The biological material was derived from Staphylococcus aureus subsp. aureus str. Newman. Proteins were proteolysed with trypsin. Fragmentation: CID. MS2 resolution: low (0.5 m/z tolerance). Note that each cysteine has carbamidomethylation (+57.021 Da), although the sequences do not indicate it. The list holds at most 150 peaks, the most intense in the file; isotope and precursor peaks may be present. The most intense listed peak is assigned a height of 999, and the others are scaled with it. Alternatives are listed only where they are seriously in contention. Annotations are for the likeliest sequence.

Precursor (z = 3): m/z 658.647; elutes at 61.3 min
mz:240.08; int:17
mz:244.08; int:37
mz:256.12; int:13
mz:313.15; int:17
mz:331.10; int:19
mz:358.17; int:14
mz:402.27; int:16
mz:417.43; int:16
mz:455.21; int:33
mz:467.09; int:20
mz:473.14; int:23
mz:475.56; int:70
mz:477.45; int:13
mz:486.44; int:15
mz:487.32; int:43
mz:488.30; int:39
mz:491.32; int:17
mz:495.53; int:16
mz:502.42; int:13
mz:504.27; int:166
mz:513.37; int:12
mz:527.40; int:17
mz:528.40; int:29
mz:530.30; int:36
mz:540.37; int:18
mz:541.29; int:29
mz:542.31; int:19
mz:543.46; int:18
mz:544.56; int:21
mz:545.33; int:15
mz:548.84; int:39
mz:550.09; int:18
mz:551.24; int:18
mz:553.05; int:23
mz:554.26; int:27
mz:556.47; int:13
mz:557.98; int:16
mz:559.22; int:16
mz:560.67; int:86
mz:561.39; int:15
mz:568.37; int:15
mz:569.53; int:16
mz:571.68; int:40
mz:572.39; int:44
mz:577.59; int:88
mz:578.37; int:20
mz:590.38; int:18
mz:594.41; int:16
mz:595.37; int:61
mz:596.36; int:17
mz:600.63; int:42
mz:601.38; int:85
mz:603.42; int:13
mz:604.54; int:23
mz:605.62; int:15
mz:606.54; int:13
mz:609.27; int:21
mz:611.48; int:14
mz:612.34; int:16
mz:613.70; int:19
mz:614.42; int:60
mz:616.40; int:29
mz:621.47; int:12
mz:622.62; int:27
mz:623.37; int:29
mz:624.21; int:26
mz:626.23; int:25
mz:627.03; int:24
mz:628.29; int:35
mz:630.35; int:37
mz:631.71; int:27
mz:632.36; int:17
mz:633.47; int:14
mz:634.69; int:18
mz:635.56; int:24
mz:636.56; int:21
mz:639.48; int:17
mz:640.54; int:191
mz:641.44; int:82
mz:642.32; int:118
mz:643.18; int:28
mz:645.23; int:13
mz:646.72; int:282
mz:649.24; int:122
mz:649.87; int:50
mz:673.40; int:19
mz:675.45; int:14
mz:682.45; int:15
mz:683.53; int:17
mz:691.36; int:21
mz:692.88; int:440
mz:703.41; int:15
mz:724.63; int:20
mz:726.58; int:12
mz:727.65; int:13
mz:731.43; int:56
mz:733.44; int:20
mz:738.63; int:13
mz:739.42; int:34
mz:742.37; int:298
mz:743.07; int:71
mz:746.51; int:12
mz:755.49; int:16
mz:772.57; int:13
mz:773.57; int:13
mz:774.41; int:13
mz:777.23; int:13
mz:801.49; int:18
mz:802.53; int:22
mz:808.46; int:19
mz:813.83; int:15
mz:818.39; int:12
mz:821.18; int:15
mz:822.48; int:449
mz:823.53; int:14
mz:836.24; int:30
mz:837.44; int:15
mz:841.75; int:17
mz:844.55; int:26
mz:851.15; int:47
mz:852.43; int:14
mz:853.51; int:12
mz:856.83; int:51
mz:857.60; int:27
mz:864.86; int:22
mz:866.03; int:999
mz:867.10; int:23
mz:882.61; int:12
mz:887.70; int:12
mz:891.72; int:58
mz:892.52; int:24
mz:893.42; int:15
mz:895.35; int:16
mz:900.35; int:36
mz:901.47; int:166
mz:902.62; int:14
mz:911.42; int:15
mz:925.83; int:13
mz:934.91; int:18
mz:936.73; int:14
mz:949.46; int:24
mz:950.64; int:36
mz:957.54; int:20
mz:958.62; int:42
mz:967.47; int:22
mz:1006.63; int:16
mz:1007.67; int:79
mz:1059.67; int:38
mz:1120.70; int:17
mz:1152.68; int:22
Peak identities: y4 = 554.26; y7 = 739.42; y9 = 950.64; y10++ = 504.27; y11++ = 560.67; y12++ = 642.32; y13++ = 692.88; y14++ = 742.37; y15++ = 822.48; y16++ = 866.03; y16+++ = 577.59; y17+++ = 601.38; b3 = 244.08; b7 = 691.36; b9 = 967.47; b13++ = 646.72; b5-H2O = 473.14; y17++ or b18-H2O++ = 901.47
Candidate peptides:
1. DGASCVTYIGPNGAGHYVK(+8.01), probability 0.99
Explained intensity: 50%
Bond coverage: 12 of 18
Protein: 6-phosphogluconate dehydrogenase, decarboxylating (gnd, Q931R3)
Precursor neutral mass: 1972.919 Da